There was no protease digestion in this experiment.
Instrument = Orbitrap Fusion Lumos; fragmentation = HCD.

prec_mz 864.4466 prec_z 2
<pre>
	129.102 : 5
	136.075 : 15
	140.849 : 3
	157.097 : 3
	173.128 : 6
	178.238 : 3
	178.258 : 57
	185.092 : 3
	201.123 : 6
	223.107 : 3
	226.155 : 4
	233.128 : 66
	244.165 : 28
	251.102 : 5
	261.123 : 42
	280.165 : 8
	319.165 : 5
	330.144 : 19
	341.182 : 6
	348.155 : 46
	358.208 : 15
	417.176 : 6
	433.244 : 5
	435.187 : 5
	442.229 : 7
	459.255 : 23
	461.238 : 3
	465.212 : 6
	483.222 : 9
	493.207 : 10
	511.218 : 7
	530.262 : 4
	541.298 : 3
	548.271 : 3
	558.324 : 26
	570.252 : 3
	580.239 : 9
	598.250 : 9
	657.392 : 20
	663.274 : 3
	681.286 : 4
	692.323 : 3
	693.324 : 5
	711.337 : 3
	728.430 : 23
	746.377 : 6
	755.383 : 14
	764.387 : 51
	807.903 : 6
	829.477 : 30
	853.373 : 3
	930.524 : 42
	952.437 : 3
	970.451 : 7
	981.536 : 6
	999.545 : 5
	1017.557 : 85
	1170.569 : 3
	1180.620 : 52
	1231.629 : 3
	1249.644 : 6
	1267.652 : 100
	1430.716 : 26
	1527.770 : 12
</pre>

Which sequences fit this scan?
LSPYSYSTTAVVTNPK (confidence 99%)

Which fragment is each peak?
{"y1-H2O": 129.10, "imm(Y)": 136.08, "SP-CO internal": 157.10, "a2": 173.13, "SP internal": 185.09, "b2": 201.12, "YS-CO internal": 223.11, "y2-H2O": 226.16, "PY-CO internal": 233.13, "y2": 244.17, "YS internal": 251.10, "PY internal": 261.12, "b3-H2O": 280.17, "SPY-H2O internal": 330.14, "y3-NH3": 341.18, "SPY internal": 348.16, "y3": 358.21, "a4": 433.24, "SPYS internal": 435.19, "y4-NH3": 442.23, "y4": 459.26, "b4": 461.24, "PYSY internal": 511.22, "b5-H2O": 530.26, "y5-NH3": 541.30, "b5": 548.27, "y5": 558.32, "PYSYS internal": 598.25, "y6": 657.39, "b6-H2O": 693.32, "b6": 711.34, "y7": 728.43, "y14-H2O 2+": 755.38, "y14 2+": 764.39, "y15 2+": 807.90, "y8": 829.48, "y9": 930.52, "y10-H2O": 999.55, "y10": 1017.56, "b11": 1170.57, "y11": 1180.62, "y12-H2O": 1249.64, "y12": 1267.65, "y13": 1430.72, "y14": 1527.77}

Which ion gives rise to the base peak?
The signal at m/z 1267.652 corresponds to y12, namely the last 12 residues (SYSTTAVVTNPK), charge 1+.